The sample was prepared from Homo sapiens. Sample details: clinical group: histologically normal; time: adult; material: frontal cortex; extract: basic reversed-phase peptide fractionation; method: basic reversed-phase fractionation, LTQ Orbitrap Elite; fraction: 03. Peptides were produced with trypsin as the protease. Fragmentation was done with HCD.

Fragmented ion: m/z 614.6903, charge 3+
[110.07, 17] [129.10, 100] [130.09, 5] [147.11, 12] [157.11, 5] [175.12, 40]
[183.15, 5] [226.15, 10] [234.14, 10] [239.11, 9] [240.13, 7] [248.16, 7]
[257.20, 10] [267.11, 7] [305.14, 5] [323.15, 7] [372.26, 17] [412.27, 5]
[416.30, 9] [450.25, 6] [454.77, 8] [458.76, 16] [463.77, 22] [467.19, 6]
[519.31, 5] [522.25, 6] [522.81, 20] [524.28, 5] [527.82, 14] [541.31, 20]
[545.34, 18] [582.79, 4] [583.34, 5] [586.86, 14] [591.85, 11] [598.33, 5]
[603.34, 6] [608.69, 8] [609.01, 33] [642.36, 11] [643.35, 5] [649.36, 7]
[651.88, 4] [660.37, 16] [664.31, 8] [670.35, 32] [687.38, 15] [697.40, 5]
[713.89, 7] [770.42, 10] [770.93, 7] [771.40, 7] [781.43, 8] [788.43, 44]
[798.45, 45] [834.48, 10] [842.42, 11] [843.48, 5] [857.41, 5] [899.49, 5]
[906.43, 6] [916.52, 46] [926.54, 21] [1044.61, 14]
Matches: {"RIAAEEKKKQDELKR": "confident, 99%"}
Chemical formula: C78H140N26O25 | Theoretical neutral mass: 1841.0483 Da | Error: +0.4 ppm | Observed mass: 1841.049 Da
Labelled peaks: 157.11 = y(1)-H2O, 175.12 = y(1), 257.20 = internal KK, 412.27 = b(4), 416.30 = y(3), 450.25 = y(7)-NH3(2+), 454.77 = b(8)-H2O(2+), 458.76 = y(7)(2+), 463.77 = b(8)(2+), 519.31 = b(9)-NH3(2+), 522.81 = y(8)(2+), 524.28 = b(5)-NH3, 527.82 = b(9)(2+), 541.31 = b(5), 545.34 = y(4), 583.34 = b(10)-NH3(2+), 586.86 = y(9)(2+), 591.85 = b(10)(2+), 608.69 = parent-H2O(3+), 609.01 = parent-NH3(3+), 642.36 = y(5)-H2O, 649.36 = b(11)(2+), 660.37 = y(5), 670.35 = b(6), 713.89 = b(12)(2+), 771.40 = y(6)-NH3, 781.43 = b(7)-NH3, 788.43 = y(6), 798.45 = b(7), 834.48 = b(14)(2+), 843.48 = y(14)(2+), 899.49 = y(7)-NH3, 916.52 = y(7), 926.54 = b(8), 1044.61 = y(8)